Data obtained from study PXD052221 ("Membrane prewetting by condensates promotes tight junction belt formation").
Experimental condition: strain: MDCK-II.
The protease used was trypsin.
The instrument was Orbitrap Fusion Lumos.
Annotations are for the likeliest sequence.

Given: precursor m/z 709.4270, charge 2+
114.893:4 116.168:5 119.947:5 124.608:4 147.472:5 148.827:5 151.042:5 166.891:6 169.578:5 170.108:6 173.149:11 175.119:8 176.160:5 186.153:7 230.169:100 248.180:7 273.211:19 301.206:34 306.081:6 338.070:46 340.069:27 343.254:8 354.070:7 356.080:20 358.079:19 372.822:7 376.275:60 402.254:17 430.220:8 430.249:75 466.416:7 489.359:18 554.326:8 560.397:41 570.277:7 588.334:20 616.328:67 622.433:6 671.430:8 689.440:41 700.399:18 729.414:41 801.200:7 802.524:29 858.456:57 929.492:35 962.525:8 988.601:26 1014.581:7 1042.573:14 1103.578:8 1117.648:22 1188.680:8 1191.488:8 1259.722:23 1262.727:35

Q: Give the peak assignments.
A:
376.275,y1 +K(tmt)
489.359,y2 +I
560.397,y3 +A
689.440,y4 +E
802.524,y5 +I
988.601,y6 +W
1117.648,y7 +E
301.206,b1 +(tmt)-A
430.249,b2 +E
616.328,b3 +W
729.414,b4 +I
858.456,b5 +E
929.492,b6 +A
1042.573,b7 +I
671.430,y4-H2O
273.211,a1
402.254,a2
588.334,a3
1014.581,a7
230.169,tag ion

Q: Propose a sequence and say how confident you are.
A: (tmt)-AEWIEAIK(tmt) (confidence 99%)

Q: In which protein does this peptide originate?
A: Pleckstrin-2 (A0A8C0YV88), residues 473 to 480; the same sequence is also encoded elsewhere (other genes: 1).

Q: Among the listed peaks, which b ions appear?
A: b1, b2, b3, b4, b5, b6 and b7.